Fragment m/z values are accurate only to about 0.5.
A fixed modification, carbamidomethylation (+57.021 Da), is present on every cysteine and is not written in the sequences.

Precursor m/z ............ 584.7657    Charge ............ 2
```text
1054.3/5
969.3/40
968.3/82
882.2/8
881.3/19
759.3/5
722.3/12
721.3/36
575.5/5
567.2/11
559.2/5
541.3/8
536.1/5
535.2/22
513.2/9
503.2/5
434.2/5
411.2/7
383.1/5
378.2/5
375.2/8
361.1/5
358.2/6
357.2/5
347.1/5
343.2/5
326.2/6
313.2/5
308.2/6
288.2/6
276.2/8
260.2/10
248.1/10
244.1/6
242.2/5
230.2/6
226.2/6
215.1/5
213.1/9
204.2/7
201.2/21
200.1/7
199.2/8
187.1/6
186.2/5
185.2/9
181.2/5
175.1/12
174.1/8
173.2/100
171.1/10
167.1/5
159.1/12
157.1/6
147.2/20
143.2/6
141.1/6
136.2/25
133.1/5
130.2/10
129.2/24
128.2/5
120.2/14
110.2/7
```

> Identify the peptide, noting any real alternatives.
SISCWCVTR
Confidence: 99%
Next best: none close

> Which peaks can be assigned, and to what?
y1-H2O 157.1, Imm-W 159.1, a2 173.2, y1 175.1, b2 201.2, a3 260.2, y2 276.2, b3 288.2, y3-H2O 357.2, y3-NH3 358.2, y5^2 361.1, y3 375.2, y4 535.2, y4 iso1 536.1, y8^2 541.3, y5 721.3, y5 iso1 722.3, y6 881.3, y6 iso1 882.2, y7 968.3, y7 iso1 969.3

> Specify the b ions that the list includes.
b2 and b3.

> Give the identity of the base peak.
m/z 173.2 corresponds to a2, i.e. the first 2 residues (SI), charge 1+, minus CO.

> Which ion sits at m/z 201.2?
m/z 201.2 represents b2, namely the first 2 residues (SI), charge 1+.